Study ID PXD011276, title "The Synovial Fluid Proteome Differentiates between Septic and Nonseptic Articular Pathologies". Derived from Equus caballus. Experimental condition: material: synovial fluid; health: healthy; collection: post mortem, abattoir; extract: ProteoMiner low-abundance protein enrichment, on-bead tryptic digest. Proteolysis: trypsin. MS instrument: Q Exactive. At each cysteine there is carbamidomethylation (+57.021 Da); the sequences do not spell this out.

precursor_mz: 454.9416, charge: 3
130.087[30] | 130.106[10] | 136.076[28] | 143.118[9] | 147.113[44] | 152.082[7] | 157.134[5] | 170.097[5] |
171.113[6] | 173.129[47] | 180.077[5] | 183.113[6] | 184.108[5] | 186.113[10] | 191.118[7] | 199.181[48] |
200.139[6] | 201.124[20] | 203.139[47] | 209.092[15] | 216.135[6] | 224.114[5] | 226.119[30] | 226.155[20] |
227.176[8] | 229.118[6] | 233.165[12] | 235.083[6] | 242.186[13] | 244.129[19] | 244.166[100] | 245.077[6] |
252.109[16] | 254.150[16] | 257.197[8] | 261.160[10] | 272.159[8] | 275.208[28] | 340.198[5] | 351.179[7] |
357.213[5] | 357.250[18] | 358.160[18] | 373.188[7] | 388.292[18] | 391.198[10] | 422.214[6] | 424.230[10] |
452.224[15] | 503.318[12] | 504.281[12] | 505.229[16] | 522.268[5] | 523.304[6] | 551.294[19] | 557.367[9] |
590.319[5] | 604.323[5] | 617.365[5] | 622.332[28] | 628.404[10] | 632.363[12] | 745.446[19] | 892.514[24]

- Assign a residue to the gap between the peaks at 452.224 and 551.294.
  The match is valine (V): gap 99.070, residue mass 99.068.

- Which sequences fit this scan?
  SLNHVAIASILPK
Posterior probability: 99%

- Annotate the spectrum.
  130.087 [y1-NH3], 147.113 [y1], 173.129 [a2], 183.113 [b2-H2O], 201.124 [b2], 226.155 [y2-H2O], 244.166 [y2], 254.150 [internal IAS-H2O], 272.159 [internal IAS], 351.179 [internal NHV], 357.250 [y3], 422.214 [internal NHVA], 424.230 [a4], 452.224 [b4], 551.294 [b5], 557.367 [y5], 604.323 [b6-H2O], 622.332 [b6], 628.404 [y6]